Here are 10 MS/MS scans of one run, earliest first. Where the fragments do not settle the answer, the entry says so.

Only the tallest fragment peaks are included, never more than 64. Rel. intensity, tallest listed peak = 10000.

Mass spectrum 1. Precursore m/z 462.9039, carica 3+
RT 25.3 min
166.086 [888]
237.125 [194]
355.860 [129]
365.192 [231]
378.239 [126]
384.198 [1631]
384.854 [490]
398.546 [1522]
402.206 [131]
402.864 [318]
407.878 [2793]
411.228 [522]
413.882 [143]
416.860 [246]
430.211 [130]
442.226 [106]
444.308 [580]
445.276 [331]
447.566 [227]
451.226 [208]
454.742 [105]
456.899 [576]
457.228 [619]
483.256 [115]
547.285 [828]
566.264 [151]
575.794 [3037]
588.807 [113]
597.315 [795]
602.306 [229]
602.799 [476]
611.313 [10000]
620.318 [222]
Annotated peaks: 166.086 (y1 +F), 237.125 (y2 +A), 566.264 (y6), 430.211 (y8^2 +HR), 411.228 (b8^2), 454.742 (b9^2 +S), 483.256 (b10^2 +G), 547.285 (b11^2 +Q), 575.794 (b12^2 +G), 611.313 (b13^2 +A), 602.306 (b13-H2O^2), 602.799 (b13-NH3^2), 456.899 (prec-H2O^3), 457.228 (prec-NH3^3)
Candidate peptides:
  VRGGGTHRSGQGAF (confidence 0.99)
PTMs: none
Share of listed intensity explained: 63%

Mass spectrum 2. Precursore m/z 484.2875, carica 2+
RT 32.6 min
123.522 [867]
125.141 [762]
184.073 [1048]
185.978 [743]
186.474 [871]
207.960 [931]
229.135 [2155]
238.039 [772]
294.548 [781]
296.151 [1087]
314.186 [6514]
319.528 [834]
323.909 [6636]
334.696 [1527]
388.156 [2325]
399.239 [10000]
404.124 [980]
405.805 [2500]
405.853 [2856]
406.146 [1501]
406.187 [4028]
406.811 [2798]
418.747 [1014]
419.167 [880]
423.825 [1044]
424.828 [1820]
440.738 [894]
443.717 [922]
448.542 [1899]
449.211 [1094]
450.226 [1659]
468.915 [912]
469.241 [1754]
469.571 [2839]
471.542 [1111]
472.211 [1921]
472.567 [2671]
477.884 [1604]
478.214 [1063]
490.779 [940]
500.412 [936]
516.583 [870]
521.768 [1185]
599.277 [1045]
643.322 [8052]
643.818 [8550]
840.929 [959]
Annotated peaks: -
Candidate peptides: no reliable match

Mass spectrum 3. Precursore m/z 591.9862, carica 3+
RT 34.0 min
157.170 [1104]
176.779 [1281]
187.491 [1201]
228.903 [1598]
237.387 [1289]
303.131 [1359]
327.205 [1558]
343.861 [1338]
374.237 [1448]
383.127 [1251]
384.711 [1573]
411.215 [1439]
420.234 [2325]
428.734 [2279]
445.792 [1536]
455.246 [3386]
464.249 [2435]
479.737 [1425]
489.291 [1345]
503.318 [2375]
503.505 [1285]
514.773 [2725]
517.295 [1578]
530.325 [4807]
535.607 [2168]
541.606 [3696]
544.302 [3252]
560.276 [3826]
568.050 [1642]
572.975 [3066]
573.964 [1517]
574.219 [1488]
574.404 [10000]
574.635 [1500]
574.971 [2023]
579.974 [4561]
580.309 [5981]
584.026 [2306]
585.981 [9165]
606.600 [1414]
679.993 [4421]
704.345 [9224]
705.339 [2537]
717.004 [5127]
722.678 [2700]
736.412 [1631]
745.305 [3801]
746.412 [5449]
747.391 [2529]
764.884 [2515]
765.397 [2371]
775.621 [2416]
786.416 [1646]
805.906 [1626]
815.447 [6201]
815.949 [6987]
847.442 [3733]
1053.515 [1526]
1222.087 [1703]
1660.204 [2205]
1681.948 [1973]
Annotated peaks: 374.237 (y3 +QVK), 530.325 (y5 +GV), 746.412 (y7 +SE), 847.442 (y8 +T), 736.412 (y14^2), 815.447 (y16^2 +GT), 572.975 (y17^3 +S), 303.131 (b4), 560.276 (b6 +TR), 428.734 (b9^2 +PKA), 464.249 (b10^2 +A), 514.773 (b11^2 +T), 764.884 (b16^2), 455.246 (b10-H2O^2), 805.906 (b17-NH3^2), 585.981 (prec-H2O^3), 815.949 (y16^2 13C)
Candidate peptides:
  GSGTTRPKAATSEGVQVK (confidence 0.99)
PTMs: none
Share of listed intensity explained: 36%

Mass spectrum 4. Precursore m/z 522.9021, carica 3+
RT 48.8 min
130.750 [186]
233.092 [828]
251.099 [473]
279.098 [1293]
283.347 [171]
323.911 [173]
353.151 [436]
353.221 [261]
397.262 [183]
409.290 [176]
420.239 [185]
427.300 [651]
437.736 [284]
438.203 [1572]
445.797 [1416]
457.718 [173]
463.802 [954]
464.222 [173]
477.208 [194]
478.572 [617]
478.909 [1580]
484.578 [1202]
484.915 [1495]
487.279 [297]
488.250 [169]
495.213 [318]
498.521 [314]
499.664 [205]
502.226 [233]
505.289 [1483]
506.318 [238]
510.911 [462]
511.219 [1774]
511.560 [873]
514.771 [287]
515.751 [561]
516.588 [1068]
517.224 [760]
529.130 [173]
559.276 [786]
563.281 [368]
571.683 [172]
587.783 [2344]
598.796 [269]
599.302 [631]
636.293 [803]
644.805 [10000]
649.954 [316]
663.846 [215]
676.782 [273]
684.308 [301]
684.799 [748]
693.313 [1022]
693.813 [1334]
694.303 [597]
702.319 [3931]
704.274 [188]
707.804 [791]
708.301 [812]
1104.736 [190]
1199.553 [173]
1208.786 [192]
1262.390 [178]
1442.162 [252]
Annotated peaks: -
Candidate peptides: none found

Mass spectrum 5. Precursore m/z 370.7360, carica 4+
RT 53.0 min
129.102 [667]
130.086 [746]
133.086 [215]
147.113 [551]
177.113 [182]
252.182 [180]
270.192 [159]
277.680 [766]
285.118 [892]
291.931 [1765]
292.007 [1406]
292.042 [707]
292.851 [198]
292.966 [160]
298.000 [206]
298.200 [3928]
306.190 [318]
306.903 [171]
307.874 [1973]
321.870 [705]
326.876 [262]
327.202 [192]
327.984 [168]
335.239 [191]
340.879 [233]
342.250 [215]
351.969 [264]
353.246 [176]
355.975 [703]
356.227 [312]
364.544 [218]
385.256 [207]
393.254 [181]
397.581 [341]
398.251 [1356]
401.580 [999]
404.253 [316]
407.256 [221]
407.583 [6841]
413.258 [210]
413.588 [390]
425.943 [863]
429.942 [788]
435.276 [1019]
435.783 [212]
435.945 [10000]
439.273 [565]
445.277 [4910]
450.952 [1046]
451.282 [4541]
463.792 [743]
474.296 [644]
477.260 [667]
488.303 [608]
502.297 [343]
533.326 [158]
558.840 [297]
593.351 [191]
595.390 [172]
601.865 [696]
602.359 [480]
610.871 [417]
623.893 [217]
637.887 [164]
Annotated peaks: 147.113 (y1 +K), 463.792 (y9^2), 270.192 (b2 +RI), 398.251 (b3 +Q), 277.680 (b4^2 +R), 306.190 (b5^2 +G), 404.253 (b7^2 +PV), 321.870 (b8^3 +R), 340.879 (b9^3 +G), 610.871 (b11^2 +IS), 407.583 (b11^3), 445.277 (b12^3 +I), 129.102 (y1-H2O), 130.086 (y1-NH3), 533.326 (y10-NH3^2), 252.182 (b2-H2O), 502.297 (b9-NH3^2), 558.840 (b10-NH3^2), 601.865 (b11-H2O^2), 602.359 (b11-NH3^2)
Candidate peptides:
  RIQRGPVRGISIK (confidence 0.99)
PTMs: none
Share of listed intensity explained: 35%

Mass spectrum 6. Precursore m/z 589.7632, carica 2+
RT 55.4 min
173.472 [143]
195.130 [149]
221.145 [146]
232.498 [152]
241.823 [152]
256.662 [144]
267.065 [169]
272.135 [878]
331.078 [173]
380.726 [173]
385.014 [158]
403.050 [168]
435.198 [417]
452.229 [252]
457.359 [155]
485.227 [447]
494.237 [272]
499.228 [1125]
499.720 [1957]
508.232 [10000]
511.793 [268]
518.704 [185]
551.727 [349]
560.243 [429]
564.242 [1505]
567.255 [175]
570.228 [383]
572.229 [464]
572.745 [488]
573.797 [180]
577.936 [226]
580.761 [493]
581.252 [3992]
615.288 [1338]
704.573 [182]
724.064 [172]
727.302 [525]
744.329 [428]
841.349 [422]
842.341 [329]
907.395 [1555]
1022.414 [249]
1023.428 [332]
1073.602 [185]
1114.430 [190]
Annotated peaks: 452.229 (y3 +NRY), 615.288 (y4 +Y), 744.329 (y5 +E), 907.395 (y6 +Y), 1022.414 (y7 +D), 272.135 (b2 +RD), 435.198 (b3 +Y), 564.242 (b4 +E), 727.302 (b5 +Y), 841.349 (b6 +N), 499.228 (b7^2 +R), 580.761 (prec-H2O^2), 581.252 (prec-NH3^2)
Candidate peptides:
  RDYEYNRY (confidence 0.99)
PTMs: none
Share of listed intensity explained: 41%

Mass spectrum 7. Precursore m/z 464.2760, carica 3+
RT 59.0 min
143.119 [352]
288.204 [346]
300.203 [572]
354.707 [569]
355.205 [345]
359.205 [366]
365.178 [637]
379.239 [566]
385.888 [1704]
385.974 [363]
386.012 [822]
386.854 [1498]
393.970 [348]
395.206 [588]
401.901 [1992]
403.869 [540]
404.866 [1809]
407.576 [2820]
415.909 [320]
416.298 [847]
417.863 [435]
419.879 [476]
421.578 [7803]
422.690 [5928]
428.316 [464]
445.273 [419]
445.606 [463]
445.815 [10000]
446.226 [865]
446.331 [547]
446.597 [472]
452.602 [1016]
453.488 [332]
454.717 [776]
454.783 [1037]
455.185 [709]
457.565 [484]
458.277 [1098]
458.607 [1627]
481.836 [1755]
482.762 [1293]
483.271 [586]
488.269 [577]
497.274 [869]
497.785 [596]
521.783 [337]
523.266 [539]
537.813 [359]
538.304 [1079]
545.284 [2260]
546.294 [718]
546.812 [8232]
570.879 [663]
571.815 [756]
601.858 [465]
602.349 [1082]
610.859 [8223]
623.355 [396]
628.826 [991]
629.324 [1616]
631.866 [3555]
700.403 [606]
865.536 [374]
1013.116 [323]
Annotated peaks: 416.298 (y3 +LRK), 354.707 (y5^2 +YE), 497.274 (y7^2 +RE), 546.812 (y8^2 +V), 610.859 (y9^2 +K), 407.576 (y9^3), 445.273 (y10^3 +L), 488.269 (b8^2), 537.813 (y8-H2O^2), 538.304 (y8-NH3^2), 601.858 (y9-H2O^2), 602.349 (y9-NH3^2), 143.119 (a2), 458.277 (prec-H2O^3), 458.607 (prec-NH3^3), 445.606 (y10^3 13C)
Candidate peptides:
  GLKVREYELRK (confidence 0.99)
PTMs: none
Share of listed intensity explained: 32%

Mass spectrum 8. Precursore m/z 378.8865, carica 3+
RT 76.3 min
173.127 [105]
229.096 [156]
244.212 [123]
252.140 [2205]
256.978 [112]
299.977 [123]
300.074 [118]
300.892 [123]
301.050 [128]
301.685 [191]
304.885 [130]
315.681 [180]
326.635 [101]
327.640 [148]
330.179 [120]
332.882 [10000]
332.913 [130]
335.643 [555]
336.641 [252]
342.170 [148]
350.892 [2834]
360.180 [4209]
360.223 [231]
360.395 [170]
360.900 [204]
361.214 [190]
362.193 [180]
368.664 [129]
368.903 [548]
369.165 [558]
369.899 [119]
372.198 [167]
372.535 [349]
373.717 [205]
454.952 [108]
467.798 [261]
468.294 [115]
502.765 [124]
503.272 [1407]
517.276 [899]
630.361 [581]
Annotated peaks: -
Candidate peptides: no confident match

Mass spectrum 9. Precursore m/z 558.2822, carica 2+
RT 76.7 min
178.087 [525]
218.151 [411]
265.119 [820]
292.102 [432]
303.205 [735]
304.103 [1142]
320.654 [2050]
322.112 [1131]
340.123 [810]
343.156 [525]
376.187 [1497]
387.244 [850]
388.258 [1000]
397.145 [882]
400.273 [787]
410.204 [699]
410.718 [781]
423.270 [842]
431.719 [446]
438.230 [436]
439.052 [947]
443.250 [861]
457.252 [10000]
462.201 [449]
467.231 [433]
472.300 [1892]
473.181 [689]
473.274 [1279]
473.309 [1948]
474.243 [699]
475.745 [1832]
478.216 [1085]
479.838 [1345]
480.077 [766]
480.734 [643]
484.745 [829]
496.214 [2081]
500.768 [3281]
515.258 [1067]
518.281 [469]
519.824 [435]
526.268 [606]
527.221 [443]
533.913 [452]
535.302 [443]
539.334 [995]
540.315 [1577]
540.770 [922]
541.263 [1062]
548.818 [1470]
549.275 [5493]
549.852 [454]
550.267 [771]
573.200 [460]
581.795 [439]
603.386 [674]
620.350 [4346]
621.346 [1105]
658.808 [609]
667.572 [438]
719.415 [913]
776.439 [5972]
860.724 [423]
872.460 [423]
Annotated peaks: 620.350 (y5), 719.415 (y6 +V), 776.439 (y7 +G), 457.252 (y8^2 +H), 500.768 (y9^2 +S), 340.123 (b3 +DSH), 397.145 (b4 +G), 496.214 (b5 +V), 475.745 (b9^2), 322.112 (b3-H2O), 467.231 (b9-NH3^2), 549.275 (prec-H2O^2)
Candidate peptides:
  DSHGVAQVRF (confidence 0.99)
PTMs: none
Share of listed intensity explained: 46%

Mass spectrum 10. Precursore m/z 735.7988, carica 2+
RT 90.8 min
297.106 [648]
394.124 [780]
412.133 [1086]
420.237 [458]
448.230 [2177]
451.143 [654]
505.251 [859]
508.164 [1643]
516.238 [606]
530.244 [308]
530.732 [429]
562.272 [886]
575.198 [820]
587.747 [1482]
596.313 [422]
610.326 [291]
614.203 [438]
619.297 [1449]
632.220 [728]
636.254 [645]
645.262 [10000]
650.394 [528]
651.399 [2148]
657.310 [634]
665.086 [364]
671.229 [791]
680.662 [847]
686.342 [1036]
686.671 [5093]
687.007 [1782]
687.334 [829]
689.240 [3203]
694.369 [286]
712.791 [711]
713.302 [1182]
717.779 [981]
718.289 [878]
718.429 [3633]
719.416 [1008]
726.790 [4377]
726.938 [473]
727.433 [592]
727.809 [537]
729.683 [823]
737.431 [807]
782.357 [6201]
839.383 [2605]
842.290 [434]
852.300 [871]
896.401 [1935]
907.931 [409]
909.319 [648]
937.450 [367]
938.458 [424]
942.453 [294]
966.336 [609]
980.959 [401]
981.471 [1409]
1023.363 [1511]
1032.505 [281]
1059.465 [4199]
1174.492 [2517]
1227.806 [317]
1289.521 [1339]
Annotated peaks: 297.106 (y2 +DY), 412.133 (y3 +D), 575.198 (y4 +Y), 632.220 (y5 +G), 689.240 (y6 +G), 852.300 (y7 +Y), 909.319 (y8 +G), 966.336 (y9 +G), 1023.363 (y10 +G), 448.230 (b4), 505.251 (b5 +G), 562.272 (b6 +G), 619.297 (b7 +G), 782.357 (b8 +Y), 839.383 (b9 +G), 896.401 (b10 +G), 1059.465 (b11 +Y), 1174.492 (b12 +D), 587.747 (b12^2), 1289.521 (b13 +D), 645.262 (b13^2), 394.124 (y3-H2O), 614.203 (y5-H2O), 671.229 (y6-H2O), 636.254 (b13-H2O^2), 420.237 (a4), 726.790 (prec-H2O^2), 451.143 (int(GYDD))
Candidate peptides:
  RGAYGGGYGGYDDY (confidence 0.99)
PTMs: none
Share of listed intensity explained: 62%

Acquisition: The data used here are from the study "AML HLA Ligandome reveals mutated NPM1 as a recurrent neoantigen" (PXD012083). The sample was sourced from Homo sapiens. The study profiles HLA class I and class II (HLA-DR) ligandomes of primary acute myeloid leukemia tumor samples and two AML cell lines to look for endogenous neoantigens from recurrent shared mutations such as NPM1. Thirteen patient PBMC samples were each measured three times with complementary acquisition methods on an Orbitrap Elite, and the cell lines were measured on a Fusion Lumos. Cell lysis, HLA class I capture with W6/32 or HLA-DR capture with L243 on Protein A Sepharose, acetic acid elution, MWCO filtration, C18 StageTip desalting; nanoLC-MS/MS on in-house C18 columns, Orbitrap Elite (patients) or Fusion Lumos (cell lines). Conditions of this sample: material: peripheral blood mononuclear cells; clinical group: acute myeloid leukemia; extract: HLA-bound peptides (immunoprecipitation). Take into account that no protease digestion was applied to these peptides. MS/MS fragmentation: CID.